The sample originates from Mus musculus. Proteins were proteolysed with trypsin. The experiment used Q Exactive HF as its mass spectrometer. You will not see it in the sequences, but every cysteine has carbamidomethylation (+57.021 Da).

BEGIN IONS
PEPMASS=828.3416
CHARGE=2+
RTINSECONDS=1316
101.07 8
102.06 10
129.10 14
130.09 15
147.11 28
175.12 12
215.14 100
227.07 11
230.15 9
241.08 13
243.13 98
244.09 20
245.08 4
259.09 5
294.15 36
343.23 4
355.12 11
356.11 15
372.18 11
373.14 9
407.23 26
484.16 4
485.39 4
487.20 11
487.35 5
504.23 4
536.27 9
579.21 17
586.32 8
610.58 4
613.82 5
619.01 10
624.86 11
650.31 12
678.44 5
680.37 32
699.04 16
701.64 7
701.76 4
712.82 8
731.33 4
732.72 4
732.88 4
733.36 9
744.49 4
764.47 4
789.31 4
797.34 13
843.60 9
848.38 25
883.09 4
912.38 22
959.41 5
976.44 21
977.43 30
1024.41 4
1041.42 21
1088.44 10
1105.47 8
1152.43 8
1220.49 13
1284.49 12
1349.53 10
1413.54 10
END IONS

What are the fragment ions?
| m/z | ion |
|---|---|
| 147.11 | y1 |
| 294.15 | y2 |
| 407.23 | y3 |
| 536.27 | y4 |
| 650.31 | y5 |
| 797.34 | y6 |
| 912.38 | y7 |
| 1041.42 | y8 |
| 1413.54 | y11 |
| 243.13 | b2 |
| 372.18 | b3 |
| 487.20 | b4 |
| 129.10 | y1-H2O |
| 130.09 | y1-NH3 |
| 230.15 | y2-CH4SO |
| 343.23 | y3-CH4SO |
| 586.32 | y5-CH4SO |
| 733.36 | y6-CH4SO |
| 848.38 | y7-CH4SO |
| 215.14 | a2 |
| 227.07 | internal-ED-H2O |
| 241.08 | internal-EE-H2O |
| 244.09 | internal-DQ |
| 245.08 | internal-ED |
| 259.09 | internal-EE |
| 355.12 | internal-EDQ-H2O |
| 373.14 | internal-EDQ |
| 101.07 | immonium Q |
| 102.06 | immonium E |

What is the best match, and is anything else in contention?
LEEDQEDM(+15.99)NELM(+15.99)K (prob. 0.99)

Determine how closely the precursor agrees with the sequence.
m/z (calc) = 828.3424; error = -0.9 ppm.